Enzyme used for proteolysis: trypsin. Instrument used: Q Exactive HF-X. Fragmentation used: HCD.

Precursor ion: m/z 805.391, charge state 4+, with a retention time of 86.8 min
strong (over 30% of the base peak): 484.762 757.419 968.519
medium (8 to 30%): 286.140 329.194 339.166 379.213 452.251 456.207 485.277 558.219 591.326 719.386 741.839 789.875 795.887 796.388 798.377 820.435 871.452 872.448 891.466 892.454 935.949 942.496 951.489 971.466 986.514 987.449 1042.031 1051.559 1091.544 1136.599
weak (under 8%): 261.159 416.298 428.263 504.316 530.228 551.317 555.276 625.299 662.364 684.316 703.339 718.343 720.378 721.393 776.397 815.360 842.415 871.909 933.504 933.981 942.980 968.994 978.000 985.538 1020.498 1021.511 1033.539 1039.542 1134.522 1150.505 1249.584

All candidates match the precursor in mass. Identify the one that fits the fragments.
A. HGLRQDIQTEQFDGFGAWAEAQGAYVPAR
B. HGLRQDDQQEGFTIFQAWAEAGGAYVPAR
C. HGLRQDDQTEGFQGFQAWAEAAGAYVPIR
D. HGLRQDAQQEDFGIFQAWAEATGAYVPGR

D

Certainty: very strong
Ions assigned: 329.194 y3 | 428.263 y4 | 591.326 y5 | 662.364 y6 | 719.386 y7 | 741.839 b13^2 | 789.875 b14-NH3^2 | 798.377 b14^2 | 820.435 y8 | 871.909 b15^2 | 891.466 y9 | 935.949 b16^2 | 971.466 b17^2 | 1091.544 y11
Apparently also in the isolation window: APSAEVEMTAYVILAHVTAQPAPNPEDLKR [z=4] - 416.298 y3 | 456.207 b5 | 555.276 b6 | 684.316 b7 | 757.419 y6 | 815.360 b8 | 968.519 y8 | 987.449 b10 | 1150.505 b11 | 1249.584 b12